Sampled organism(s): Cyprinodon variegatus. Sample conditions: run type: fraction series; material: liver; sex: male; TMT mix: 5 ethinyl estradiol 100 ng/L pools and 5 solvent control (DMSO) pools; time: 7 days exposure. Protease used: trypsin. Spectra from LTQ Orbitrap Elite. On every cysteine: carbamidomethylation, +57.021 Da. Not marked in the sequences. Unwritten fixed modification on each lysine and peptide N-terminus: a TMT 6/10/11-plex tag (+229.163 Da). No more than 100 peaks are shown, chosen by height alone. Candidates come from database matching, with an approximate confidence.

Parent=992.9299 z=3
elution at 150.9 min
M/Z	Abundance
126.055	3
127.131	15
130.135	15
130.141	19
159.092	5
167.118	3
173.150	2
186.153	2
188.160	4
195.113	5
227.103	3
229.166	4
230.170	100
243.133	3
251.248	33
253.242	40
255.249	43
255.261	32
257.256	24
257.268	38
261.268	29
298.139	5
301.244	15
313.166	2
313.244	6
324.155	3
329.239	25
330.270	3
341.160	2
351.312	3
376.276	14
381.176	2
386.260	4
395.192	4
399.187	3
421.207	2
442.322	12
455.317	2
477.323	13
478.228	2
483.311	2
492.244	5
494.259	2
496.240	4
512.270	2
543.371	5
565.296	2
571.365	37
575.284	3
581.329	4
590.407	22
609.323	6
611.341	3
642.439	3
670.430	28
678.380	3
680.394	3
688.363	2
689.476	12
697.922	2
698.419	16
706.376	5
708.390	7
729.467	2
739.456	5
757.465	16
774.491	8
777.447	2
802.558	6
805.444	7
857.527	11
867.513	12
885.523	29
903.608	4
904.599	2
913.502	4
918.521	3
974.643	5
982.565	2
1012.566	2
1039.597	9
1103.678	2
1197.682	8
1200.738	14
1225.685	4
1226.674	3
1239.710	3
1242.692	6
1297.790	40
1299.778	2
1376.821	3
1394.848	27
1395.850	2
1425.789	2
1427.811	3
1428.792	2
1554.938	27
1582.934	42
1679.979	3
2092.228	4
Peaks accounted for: 127.131 (reporter ion), 130.135 (reporter ion), 130.141 (reporter ion), 159.092 (Imm-W), 167.118 (internal-PP-CO), 195.113 (internal-PP), 227.103 (internal-PE), 230.170 (cleaved tag), 243.133 (internal-LE), 298.139 (internal-PEA), 301.244 (a1), 324.155 (internal-PPE), 329.239 (b1), 341.160 (internal-PGW), 376.276 (y1), 395.192 (internal-PPEA), 399.187 (internal-PEAT), 421.207 (internal-PPPE), 442.322 (b2), 455.317 (internal-KP), 477.323 (y2), 492.244 (internal-PPPEA), 496.240 (internal-PPEAT), 512.270 (internal-PEATL), 543.371 (a3), 571.365 (b3), 590.407 (y3), 609.323 (internal-PPEATL), 611.341 (internal-PEATLV), 642.439 (a4), 670.430 (b4), 689.476 (y4), 697.922 (y11²⁺), 698.419 (internal-PGWK), 729.467 (a5), 739.456 (b5-H2O), 757.465 (b5), 802.558 (y5), 857.527 (a6), 867.513 (b6-H2O), 885.523 (b6), 903.608 (y6), 974.643 (y7), 1039.597 (b8), 1103.678 (y8), 1197.682 (a9), 1200.738 (y9), 1225.685 (b9), 1297.790 (y10), 1376.821 (y11-H2O), 1394.848 (y11), 1395.850 (y11 isotope), 1554.938 (a10), 1582.934 (b10), 1679.979 (b11)
Peptide: VLEVSQPGWKPPPEATLVLTK (secure)
PTMs: only the fixed ones
Molecular formula: C131[13C]12H233N28[15N]3O36
Calculated monoisotopic mass: 2975.7668 Da
Mass error: +0.4 ppm
Bond coverage: 19 of 20
Organism: Cyprinodon variegatus
Order not fixed by the main ion series: P7-G8